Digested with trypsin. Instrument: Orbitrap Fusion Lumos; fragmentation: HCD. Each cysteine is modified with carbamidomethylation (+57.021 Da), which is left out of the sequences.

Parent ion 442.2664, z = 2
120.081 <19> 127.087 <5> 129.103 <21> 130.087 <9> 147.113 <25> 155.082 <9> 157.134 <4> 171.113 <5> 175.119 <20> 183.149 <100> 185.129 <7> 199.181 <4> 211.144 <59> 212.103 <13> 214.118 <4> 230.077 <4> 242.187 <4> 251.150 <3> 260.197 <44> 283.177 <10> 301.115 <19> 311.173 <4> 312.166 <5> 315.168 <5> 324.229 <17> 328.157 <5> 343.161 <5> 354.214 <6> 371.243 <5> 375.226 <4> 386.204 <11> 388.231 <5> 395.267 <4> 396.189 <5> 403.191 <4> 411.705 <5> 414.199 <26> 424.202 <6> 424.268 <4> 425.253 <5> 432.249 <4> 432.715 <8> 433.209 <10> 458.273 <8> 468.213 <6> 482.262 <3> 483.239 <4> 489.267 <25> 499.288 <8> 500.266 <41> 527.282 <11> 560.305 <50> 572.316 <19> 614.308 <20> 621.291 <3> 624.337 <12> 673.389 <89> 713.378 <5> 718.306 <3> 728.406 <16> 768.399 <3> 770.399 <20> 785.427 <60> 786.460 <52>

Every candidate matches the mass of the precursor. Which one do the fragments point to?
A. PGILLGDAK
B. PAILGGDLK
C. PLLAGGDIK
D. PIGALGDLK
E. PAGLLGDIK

It's C: PLLAGGDIK.

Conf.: 99%
What each peak is:
mz,ion
129.103,y1-H2O
130.087,y1-NH3
147.113,y1
157.134,int LA-CO
183.149,a2
185.129,int LA
211.144,b2
230.077,int GGD
242.187,y2-H2O
260.197,y2
301.115,int AGGD
324.229,b3
343.161,int GGDI
375.226,y3
395.267,b4
432.249,y4
489.267,y5
560.305,y6
624.337,b7
673.389,y7